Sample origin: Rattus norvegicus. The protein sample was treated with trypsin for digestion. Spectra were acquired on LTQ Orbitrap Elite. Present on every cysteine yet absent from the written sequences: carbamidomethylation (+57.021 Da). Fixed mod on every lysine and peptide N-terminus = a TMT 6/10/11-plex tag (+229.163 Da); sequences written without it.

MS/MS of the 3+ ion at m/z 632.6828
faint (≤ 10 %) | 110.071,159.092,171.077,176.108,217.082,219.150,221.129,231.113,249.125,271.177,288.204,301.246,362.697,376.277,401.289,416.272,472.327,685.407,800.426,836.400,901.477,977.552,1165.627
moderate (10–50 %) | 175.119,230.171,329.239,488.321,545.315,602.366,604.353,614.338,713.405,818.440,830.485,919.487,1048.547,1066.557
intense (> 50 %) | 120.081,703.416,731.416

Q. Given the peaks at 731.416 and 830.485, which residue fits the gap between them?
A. The residue matching the gap of 99.069 is valine (V), residue mass 99.068.

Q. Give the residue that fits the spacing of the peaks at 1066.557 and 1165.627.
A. The difference is 99.070, which corresponds to valine (V), residue mass 99.068.

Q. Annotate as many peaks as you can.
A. 120.08: imm F; 175.12: y1; 217.08: internal SE; 221.13: internal FT-CO; 230.17: tag ion; 231.11: internal FT-H2O; 249.13: internal FT; 271.18: y2-NH3; 288.20: y2; 301.25: a1; 329.24: b1; 401.29: y3; 416.27: b2; 488.32: y4; 545.32: b3; 602.37: y5; 614.34: b4-H2O; 685.41: y6-H2O; 703.42: y6; 713.41: b5-H2O; 731.42: b5; 800.43: y7-H2O; 818.44: y7; 830.49: b6; 901.48: y8-H2O; 919.49: y8; 977.55: b7; 1048.55: y9-H2O; 1066.56: y9; 1165.63: y10

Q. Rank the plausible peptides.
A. VSESVVFTDTNSILR
Match probability: 99%